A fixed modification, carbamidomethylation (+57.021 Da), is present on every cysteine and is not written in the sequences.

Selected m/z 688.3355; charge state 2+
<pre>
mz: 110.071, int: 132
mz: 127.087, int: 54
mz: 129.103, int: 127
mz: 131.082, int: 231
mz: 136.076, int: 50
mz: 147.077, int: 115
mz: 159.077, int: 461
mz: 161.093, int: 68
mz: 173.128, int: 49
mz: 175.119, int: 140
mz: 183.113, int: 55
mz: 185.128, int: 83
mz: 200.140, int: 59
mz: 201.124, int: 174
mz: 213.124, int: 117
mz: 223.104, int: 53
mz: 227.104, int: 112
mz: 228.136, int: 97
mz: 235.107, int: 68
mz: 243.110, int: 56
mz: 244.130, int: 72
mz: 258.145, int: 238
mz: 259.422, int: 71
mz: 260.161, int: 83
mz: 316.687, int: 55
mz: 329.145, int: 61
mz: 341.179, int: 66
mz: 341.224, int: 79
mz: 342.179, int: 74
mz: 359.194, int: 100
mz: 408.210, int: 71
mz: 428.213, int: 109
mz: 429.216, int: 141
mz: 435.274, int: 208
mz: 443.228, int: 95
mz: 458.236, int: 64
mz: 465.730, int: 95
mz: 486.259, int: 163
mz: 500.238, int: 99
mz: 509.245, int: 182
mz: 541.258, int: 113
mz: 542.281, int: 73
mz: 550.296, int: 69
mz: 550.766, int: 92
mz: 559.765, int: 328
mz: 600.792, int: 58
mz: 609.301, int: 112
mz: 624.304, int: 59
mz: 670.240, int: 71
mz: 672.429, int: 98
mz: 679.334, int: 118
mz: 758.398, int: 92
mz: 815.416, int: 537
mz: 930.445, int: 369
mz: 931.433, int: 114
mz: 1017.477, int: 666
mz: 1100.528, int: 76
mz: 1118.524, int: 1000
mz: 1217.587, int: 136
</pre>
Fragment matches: y1 +R 175.119, y3 +FL 435.274, y4 +D 550.296, y6 +AH 758.398, y7 +G 815.416, y7++ 408.210, y8 +D 930.445, y8++ 465.730, y9 +S 1017.477, y9++ 509.245, y10 +T 1118.524, y10++ 559.765, y11 +V 1217.587, y11++ 609.301, b2 +SA 159.077, b3 +V 258.145, b4 +T 359.194, y9-H2O++ 500.238, y10-H2O 1100.528, y10-H2O++ 550.766, y11-NH3++ 600.792, b4-H2O 341.179, b5-H2O 428.213, a2 131.082, prec-H2O++ 679.334, internal-VT-CO 173.128, internal-VT-H2O 183.113, internal-VT 201.124, immonium H 110.071
Top hit: SAVTSDGAHDFLR
Conf.: 99%
Mods: none; Molecular formula: C58H90N18O21; Theoretical neutral mass: 1374.6528 Da; Cleavages seen: 9 of 12; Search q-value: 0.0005; Protein's organism: Danio rerio; Neutral mass: 1374.656 Da; Order not fixed by the main ion series: S1-A2, A8-H9, F11-L12

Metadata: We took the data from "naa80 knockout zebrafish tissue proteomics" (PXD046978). Organism(s): Danio rerio. Experimental condition: material: gut; genotype: wild type. Protein cleavage by trypsin. The measurements used Orbitrap Exploris 480 as the mass spectrometer and HCD for fragmentation.